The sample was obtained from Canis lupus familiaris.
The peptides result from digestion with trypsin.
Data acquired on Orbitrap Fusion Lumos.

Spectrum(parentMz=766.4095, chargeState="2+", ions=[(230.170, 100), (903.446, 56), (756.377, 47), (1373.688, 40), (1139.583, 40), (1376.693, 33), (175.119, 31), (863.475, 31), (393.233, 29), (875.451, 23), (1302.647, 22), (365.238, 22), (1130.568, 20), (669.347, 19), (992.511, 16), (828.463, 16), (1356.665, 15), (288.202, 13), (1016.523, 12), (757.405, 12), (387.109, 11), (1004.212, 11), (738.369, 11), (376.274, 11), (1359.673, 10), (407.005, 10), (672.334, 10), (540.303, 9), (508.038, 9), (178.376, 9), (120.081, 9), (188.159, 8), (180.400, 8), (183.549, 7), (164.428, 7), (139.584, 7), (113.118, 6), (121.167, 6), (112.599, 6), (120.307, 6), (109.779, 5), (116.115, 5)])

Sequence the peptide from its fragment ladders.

The precursor at m/z 766.4095, charge 2+, has a neutral mass of 1530.804 Da.

Reading from the C-terminal end, the y series starts at water plus a proton (19.018):
y1 175.119: +156.101 = R
y2 288.202: +113.083 = L/I
y ion 863.475: +575.273 = residues left unassigned
y ion 992.511: +129.036 = E
y ion 1139.583: +147.072 = F
Interval from the last y ion to the full peptide (MH+): 392.23 = Y with the terminal +229.16

The b series is read from the N-terminus and starts from a proton (1.007):
b1 393.233: +392.226 = Y with the terminal +229.16
b2 540.303: +147.070 = F
b3 669.347: +129.044 = E
b4 756.377: +87.030 = S
b5 903.446: +147.069 = F
b6 1016.523: +113.077 = L/I
b7 1130.568: +114.045 = N
The gap from the last b ion to the whole peptide (MH+, less water) is 383.23, which corresponds to residues left unassigned

Between the cleavages of b 1130.568 and y 288.202, by the precursor mass: 114.05 = N

The match is [TMT6plex]-YFESFINNLR (calculated mass 1530.803 Da). The ladders do not distinguish L from I.

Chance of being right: 99%
Interpreted peaks:
| m/z | ion |
|---|---|
| 120.08 | Imm-F |
| 175.12 | y1+ |
| 230.17 | cleaved tag |
| 288.20 | y2+ |
| 365.24 | a1+ |
| 393.23 | b1+ |
| 540.30 | b2+ |
| 669.35 | b3+ |
| 738.37 | b4-H2O+ |
| 756.38 | b4+ |
| 757.41 | prec-H2O++ |
| 863.48 | y7+ |
| 875.45 | a5+ |
| 903.45 | b5+ |
| 992.51 | y8+ |
| 1016.52 | b6+ |
| 1130.57 | b7+ |
| 1139.58 | y9+ |